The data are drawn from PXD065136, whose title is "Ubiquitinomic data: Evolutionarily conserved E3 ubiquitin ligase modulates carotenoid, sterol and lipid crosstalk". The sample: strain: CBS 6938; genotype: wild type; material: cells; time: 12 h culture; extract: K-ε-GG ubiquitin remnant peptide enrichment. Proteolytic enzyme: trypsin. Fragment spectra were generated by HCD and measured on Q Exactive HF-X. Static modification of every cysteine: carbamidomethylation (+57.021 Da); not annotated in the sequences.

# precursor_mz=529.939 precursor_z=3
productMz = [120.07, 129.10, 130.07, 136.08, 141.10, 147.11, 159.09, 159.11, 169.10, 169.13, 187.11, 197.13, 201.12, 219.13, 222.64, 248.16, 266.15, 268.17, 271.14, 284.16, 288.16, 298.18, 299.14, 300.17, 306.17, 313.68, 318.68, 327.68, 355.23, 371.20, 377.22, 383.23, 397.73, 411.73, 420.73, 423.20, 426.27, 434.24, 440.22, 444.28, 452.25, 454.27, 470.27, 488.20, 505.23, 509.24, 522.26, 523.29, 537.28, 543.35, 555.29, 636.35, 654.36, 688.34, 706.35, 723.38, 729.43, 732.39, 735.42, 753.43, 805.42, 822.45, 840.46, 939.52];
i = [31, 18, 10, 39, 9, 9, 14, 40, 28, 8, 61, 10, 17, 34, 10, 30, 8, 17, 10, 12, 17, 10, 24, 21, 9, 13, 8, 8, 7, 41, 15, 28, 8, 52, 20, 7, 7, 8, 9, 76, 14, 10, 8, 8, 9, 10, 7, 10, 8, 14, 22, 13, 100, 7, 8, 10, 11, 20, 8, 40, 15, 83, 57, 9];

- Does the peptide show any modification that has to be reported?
  Yes. The peptide carries the following: a diglycine remnant of ubiquitin on K5.

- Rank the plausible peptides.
  1. KDEDK(+114.04)EWVPVTK - probable, 90%
2. K(+114.04)DEDKEWVPVTK - unlikely, 10%

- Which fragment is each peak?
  {"y1": 147.11, "y2": 248.16, "y4": 444.28, "y4 2+": 222.64, "y5": 543.35, "y6": 729.43, "b4": 488.20, "y1-H2O": 129.10, "y4-H2O": 426.27, "y7-H2O": 840.46, "y7-H2O 2+": 420.73, "imm. W": 159.09}

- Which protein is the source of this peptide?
  Small ribosomal subunit protein uS5 (rps2, Q9C1U8), residues 36 to 47.

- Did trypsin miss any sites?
  Uncut after K1; total 1.